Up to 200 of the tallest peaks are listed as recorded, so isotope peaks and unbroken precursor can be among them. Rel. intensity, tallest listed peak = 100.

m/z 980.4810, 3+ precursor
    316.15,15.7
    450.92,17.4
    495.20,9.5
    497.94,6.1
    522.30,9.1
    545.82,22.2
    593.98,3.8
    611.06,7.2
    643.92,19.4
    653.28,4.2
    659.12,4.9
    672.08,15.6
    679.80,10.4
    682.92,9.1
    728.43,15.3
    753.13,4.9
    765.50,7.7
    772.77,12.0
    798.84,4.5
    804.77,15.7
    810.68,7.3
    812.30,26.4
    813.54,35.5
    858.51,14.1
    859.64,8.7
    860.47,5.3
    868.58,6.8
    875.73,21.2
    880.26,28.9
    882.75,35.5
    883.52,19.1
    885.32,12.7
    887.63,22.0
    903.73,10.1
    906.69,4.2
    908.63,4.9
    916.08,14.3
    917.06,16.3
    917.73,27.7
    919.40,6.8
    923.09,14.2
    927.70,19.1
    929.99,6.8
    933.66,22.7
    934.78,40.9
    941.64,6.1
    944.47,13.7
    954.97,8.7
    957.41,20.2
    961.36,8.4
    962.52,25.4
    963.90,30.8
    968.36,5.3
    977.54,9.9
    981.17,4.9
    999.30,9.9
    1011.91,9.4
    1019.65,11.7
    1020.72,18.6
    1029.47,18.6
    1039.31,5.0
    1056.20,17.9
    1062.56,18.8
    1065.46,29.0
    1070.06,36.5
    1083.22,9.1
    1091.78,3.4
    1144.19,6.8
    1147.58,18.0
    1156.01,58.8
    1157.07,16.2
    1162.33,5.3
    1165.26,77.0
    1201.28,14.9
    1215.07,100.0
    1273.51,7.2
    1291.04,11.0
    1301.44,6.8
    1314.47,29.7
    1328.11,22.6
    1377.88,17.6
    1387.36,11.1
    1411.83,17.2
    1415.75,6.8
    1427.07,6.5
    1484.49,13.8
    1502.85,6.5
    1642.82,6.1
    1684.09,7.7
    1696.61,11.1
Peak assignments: 522.30 [y4]; 813.54 [y14^2]; 1056.20 [y19^2]; 1091.78 [y20^2 +A]; 1165.26 [y21^2 +F]; 1215.07 [y22^2 +V]; 885.32 [y24^3 +PQ]; 611.06 [b7]; 1314.47 [b14]; 1029.47 [b21^2]; 1156.01 [y21-H2O^2]; 495.20 [b6-NH3]; 812.30 [b9-NH3]; 798.84 [b17-H2O^2]; 1070.06 [b22-H2O^2]; 1020.72 [y18^2 or b21-H2O^2]
Top candidate: TGAGPQVFAADEAVKATNTEVVSC(pam)EFAR
Match probability: 0.90
Mods: propionamide on C24; Calculated mass: 2938.4131 Da; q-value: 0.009; Precursor neutral mass: 2938.421 Da; Order not shown by the fragments: T1-G4, P5-Q6, A10-V14, K15-V21, V22-C24, E25-R28

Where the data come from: Species sampled: Eubacterium maltosivorans. The sample: material: cells; time: late exponential phase. Protease used: trypsin. Spectra from LTQ Orbitrap, fragmentation method CID. MS2 resolution: low (0.5 m/z tolerance).